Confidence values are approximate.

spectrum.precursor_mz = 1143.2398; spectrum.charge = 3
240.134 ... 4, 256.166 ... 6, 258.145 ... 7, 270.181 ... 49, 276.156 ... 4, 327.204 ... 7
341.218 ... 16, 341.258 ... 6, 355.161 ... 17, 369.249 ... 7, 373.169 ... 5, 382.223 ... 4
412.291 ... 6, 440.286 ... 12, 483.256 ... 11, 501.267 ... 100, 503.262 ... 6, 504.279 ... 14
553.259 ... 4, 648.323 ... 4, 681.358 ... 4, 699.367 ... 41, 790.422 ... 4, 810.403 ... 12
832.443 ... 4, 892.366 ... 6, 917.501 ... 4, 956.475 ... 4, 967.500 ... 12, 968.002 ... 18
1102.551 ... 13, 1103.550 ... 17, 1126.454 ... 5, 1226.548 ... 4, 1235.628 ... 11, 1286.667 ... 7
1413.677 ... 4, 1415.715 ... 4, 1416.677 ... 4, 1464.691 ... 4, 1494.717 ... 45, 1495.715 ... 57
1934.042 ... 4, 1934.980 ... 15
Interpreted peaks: 276.16 [y2] | 501.27 [y5] | 699.37 [y7] | 1102.55 [y10] | 1286.67 [y12] | 1415.72 [y13] | 967.50 [y17++] | 270.18 [b3] | 369.25 [b4] | 440.29 [b5] | 917.50 [b9] | 1494.72 [b14] | 258.15 [y2-H2O] | 483.26 [y5-H2O] | 681.36 [y7-H2O] | 810.40 [y8-NH3] | 412.29 [a5] | 256.17 [int(GVV)] | 327.20 [int(GVVA)] | 355.16 [int(PGAE)] | 553.26 [int(PTPGAE)] | 648.32 [int(PQRHE)] | 968.00 [y17++ 13C] | 1103.55 [y10 13C] | 1495.72 [b14 13C]
Call: LGVVAYGEKGEEFDPQRHEAIFQQPTPGAEK
Estimated confidence: strong, 90%
Close rivals: none in contention
Theoretical neutral mass: 3426.6844 Da | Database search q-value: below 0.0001 | Measured neutral mass: 3426.698 Da | Order not fixed by the main ion series: L1-V3, Y6-K9, G10-D14, P15-H18, A20-I21, F22-Q24, P25-T26, P27-A29, E30-K31

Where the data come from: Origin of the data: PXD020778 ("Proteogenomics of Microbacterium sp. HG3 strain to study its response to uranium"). Organism(s): Microbacterium sp. Conditions of this sample: strain: HG3. Peptides were produced with trypsin as the protease. The mass spectrometer was Q Exactive HF.